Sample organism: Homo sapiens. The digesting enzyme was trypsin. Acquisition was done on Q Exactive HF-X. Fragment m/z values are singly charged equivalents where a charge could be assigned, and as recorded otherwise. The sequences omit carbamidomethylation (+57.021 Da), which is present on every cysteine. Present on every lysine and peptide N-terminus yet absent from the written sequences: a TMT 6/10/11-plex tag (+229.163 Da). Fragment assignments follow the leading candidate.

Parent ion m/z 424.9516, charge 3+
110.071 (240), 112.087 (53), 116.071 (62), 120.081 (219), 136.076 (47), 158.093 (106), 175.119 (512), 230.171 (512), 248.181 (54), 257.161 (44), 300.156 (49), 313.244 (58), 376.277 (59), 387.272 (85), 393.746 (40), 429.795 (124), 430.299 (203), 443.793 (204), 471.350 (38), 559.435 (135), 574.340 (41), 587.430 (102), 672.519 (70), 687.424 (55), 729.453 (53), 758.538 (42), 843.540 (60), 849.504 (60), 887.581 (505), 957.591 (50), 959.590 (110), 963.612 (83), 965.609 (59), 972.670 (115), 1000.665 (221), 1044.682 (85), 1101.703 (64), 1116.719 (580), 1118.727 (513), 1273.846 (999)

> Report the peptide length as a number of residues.
The peptide has 7 residues.

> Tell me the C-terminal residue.
Arginine [R].

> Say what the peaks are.
y1 (175.119); y3 (387.272); b1 (587.430); b4++ (443.793); y1-NH3 (158.093); y2-NH3 (257.161); a1 (559.435); a2 (672.519); R-NH3 immonium (112.087); tag ion (230.171)

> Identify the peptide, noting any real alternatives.
KIGELVR (prob. 90%)

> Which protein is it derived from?
Double-stranded RNA-specific adenosine deaminase (ADAR, P55265), residues 715 to 721.

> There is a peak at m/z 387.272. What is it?
The ion y3 accounts for m/z 387.272: the last 3 residues (LVR), charge 1+.

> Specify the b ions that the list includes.
b1 and b4.